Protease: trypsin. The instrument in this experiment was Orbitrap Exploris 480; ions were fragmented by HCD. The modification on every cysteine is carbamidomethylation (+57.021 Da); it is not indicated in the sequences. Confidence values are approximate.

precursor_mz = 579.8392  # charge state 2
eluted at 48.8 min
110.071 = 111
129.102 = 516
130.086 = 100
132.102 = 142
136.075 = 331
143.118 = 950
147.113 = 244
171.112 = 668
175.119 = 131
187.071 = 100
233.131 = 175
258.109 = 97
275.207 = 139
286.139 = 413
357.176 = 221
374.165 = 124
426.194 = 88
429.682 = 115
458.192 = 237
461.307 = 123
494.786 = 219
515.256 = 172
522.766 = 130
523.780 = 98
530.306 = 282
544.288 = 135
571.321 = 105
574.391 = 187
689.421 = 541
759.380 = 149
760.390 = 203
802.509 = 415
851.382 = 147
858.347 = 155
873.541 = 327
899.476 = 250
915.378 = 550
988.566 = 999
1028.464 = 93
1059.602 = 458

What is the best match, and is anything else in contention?
VADAIDLSVKK, secure, 99%

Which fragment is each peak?
| m/z | ion |
|---|---|
| 129.102 | y1-H2O |
| 130.086 | y1-NH3 |
| 143.118 | a2 |
| 147.113 | y1 |
| 171.112 | b2 |
| 187.071 | int AD |
| 258.109 | int ADA |
| 275.207 | y2 |
| 286.139 | b3 |
| 357.176 | b4 |
| 461.307 | y4 |
| 494.786 | y9++ |
| 530.306 | y10++ |
| 571.321 | precursor-NH3++ |
| 574.391 | y5 |
| 689.421 | y6 |
| 802.509 | y7 |
| 873.541 | y8 |
| 988.566 | y9 |
| 1059.602 | y10 |

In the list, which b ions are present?
b2, b3 and b4.

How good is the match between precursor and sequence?
The calculated m/z comes out at 579.8401, for an error of -1.5 ppm.

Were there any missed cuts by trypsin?
The chain stayed uncut after K10, which makes 1.

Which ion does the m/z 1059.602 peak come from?
The peak at m/z 1059.602 belongs to y10, i.e. the last 10 residues (ADAIDLSVKK), charge 1+.